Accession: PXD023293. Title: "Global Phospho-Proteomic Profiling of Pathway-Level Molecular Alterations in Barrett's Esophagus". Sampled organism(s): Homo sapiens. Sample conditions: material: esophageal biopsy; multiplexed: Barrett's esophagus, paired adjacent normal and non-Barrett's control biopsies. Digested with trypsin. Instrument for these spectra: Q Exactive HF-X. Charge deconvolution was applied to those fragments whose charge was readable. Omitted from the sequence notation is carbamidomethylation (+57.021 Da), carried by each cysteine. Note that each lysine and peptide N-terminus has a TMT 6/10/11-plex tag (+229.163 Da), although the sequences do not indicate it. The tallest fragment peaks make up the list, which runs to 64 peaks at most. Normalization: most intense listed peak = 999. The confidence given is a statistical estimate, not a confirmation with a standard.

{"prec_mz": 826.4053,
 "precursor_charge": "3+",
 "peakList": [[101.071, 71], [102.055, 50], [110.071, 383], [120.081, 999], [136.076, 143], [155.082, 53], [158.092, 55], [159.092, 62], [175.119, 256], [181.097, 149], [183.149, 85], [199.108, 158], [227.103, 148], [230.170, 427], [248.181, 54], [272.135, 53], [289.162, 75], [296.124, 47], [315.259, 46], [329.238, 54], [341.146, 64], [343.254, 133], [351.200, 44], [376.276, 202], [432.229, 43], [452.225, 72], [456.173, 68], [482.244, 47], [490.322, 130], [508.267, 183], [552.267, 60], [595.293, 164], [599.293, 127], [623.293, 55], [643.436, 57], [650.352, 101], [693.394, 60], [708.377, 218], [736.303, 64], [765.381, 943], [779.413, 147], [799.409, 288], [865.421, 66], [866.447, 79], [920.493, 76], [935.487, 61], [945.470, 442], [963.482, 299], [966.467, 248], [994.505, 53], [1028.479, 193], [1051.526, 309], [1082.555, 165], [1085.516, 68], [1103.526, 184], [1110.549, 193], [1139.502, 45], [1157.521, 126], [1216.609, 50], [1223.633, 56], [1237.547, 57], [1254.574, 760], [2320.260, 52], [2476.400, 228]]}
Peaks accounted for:
- 102.055: imm(E)
- 120.081: imm(F)
- 136.076: imm(Y)
- 158.092: y1-NH3
- 175.119: y1
- 181.097: internal PT-H2O
- 199.108: internal PT
- 227.103: internal PE
- 230.170: whole tag
- 272.135: y2-NH3
- 289.162: y2
- 315.259: a1
- 341.146: internal PEN
- 343.254: b1
- 452.225: y3
- 456.173: internal PEND
- 490.322: b2
- 599.293: y4
- 650.352: b3
- 765.381: b4
- 799.409: y6
- 935.487: a6
- 945.470: b6-H2O
- 963.482: b6
- 1028.479: y8
- 1082.555: a7
- 1110.549: b7
- 1139.502: y9-H2O
- 1157.521: y9
- 1223.633: b8
- 1237.547: y10-NH3
- 1254.574: y10
Peptide call: LFCDPTFLPENDSLFYNR (99%)
Molecular formula: C111[13C]4H166N25[15N]O33S
Calculated mass: 2476.1936 Da
Precursor mass error: +0.2 ppm
Share of listed intensity explained: 66%
Bond coverage: 14 of 17
Taxon: Homo sapiens
Order taken from the database: P5-T6, N11-D12, S13-L14